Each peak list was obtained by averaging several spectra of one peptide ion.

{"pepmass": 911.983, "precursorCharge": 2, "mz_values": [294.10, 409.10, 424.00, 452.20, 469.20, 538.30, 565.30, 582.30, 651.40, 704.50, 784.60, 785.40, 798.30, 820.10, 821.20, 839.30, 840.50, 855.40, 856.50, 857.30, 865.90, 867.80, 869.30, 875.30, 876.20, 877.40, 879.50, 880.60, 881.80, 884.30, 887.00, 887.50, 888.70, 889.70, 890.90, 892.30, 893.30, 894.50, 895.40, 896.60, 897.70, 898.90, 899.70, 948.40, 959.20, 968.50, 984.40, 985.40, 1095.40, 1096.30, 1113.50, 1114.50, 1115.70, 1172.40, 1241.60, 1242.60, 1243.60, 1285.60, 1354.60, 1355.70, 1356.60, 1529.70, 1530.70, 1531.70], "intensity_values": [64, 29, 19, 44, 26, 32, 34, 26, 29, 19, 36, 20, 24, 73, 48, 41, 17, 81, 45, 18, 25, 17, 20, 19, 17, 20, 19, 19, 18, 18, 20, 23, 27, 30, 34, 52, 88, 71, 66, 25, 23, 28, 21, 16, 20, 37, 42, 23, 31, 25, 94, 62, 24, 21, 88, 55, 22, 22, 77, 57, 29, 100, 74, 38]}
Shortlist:
#1 AIANVLKEEGFIEDFK, high
PTMs: none | Monoisotopic mass: 1821.9513 Da | From protein: Small ribosomal subunit protein uS8 (rpsH, P0A7W7) | Position in protein: 35-50 | Organism: Escherichia coli | Stretches of unproven order: A1-I2, N4-V5, F15-K16
Peak assignments: y2 at 294.10; y3 at 409.10; b5-NH3 at 452.20; b5 at 469.20; y4 at 538.30; b6-NH3 at 565.30; b6 at 582.30; y5 at 651.40; y13^2 at 784.60; y6 at 798.30; y14^2 at 820.10; b8 or b15^2 at 839.30; y7 at 855.40; y7 13C at 856.50; b9 at 968.50; y8 at 984.40; y8 13C at 985.40; y9 at 1113.50; y9 13C at 1114.50; y10 at 1241.60; y10 13C at 1242.60; b12 at 1285.60; y11 at 1354.60; y11 13C at 1355.70; b14 at 1529.70; b14 13C at 1530.70

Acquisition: The sample comes from Escherichia coli. Acquired with CID fragmentation. Fragment masses are of low resolution, good to about 0.5 m/z.